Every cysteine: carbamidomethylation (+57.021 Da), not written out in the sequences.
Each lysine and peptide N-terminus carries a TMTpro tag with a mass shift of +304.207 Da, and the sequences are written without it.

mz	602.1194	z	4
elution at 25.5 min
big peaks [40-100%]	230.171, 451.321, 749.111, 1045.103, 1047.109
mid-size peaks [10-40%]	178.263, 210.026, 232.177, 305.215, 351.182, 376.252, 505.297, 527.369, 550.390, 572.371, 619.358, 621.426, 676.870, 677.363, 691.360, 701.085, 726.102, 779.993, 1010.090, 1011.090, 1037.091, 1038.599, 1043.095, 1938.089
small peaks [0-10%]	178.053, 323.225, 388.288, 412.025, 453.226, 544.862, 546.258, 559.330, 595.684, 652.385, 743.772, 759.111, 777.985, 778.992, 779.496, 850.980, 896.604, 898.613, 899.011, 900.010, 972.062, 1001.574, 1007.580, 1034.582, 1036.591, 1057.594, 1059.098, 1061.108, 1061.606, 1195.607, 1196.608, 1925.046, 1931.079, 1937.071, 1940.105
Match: AEADKNDKAVK, probability 0.99
PTMs: only the fixed ones
Elemental formula: C81[13C]28H185N19[15N]8O31
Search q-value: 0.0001
Protein: Heat shock protein HSP 90-beta (Hsp90ab1, P11499)
Precursor neutral mass: 2404.448 Da
Assigned peaks: y1 = 451.321, y2 = 550.390, y3 = 621.426, y4²⁺ = 527.369, y7³⁺ = 572.371, b1 = 376.252, b2 = 505.297, b4 = 691.360, b6²⁺ = 619.358, b7²⁺ = 676.870, b8³⁺ = 595.684, b10³⁺ = 652.385, whole tag = 305.215

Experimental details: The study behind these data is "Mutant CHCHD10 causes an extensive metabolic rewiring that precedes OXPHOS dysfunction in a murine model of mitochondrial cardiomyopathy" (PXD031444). Sample species: Mus musculus. Cleavage enzyme: trypsin. Note that the data were acquired on Orbitrap Fusion Lumos with HCD fragmentation.